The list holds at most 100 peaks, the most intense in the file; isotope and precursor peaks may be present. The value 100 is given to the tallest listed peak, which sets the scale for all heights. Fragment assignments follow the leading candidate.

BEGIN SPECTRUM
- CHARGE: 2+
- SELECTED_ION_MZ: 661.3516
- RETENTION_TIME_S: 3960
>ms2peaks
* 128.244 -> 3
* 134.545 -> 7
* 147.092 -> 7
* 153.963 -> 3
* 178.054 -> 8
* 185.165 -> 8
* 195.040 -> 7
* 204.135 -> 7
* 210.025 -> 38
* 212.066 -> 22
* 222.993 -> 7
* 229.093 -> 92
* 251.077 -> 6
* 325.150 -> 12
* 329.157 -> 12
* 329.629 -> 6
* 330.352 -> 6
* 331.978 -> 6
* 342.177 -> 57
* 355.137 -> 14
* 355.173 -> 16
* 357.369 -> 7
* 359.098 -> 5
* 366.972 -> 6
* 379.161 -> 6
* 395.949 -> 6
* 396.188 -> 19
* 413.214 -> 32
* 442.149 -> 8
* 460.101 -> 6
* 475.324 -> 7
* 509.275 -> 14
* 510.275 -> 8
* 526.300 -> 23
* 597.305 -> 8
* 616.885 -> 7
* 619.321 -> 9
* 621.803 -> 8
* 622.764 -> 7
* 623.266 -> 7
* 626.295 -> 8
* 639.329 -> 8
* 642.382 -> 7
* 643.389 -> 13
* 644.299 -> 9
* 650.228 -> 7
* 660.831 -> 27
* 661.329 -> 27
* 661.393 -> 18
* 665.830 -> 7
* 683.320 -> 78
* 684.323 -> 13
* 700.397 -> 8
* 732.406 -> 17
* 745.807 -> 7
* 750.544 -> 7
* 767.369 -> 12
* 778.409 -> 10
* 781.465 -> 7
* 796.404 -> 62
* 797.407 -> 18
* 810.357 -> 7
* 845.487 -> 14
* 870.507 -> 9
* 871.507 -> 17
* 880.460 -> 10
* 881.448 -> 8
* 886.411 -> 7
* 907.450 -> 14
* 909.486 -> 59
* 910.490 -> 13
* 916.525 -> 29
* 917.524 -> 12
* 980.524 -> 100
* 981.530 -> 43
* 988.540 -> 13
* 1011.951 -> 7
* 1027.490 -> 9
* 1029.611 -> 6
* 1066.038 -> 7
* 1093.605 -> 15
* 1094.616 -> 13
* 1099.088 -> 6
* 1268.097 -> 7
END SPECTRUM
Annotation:
  204.135 y2
  626.295 y6
  683.320 y7
  796.404 y8
  909.486 y9
  980.524 y10
  1093.605 y11
  229.093 b2
  342.177 b3
  413.214 b4
  526.300 b5
  619.321 y7-64
  732.406 y8-64
  845.487 y9-64
  916.525 y10-64
  1029.611 y11-64
  212.066 b2-17
  325.150 b3-17
  396.188 b4-17
  509.275 b5-17
  510.275 b5-17 13C
  684.323 y7 13C
  797.407 y8 13C
  910.490 y9 13C
  917.524 y10-64 13C
  981.530 y10 13C
  1094.616 y11 13C
Candidates, best first:
1. NNIALIGFM[Oxidation]GAGK: secure, 99%
Mods: oxidation on M9
Formula: C58H96N16O17S
Error: +2.0 ppm
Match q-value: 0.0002
Protein: Shikimate kinase (aroK, Q3ZZK9)
Residues: 5-17
Protein's organism: Dehalococcoides mccartyi
Residues whose order the peaks leave open: F8-A11, G12-K13

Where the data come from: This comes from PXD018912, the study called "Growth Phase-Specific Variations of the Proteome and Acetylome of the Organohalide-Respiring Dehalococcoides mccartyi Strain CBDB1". Biological source: Dehalococcoides mccartyi CBDB1. Recorded for this sample: strain: CBDB1; material: cells; medium: carbonate-buffered synthetic medium with acetate, hydrogen and 1,2,3-trichlorobenzene. Enzymatic digestion was performed using trypsin.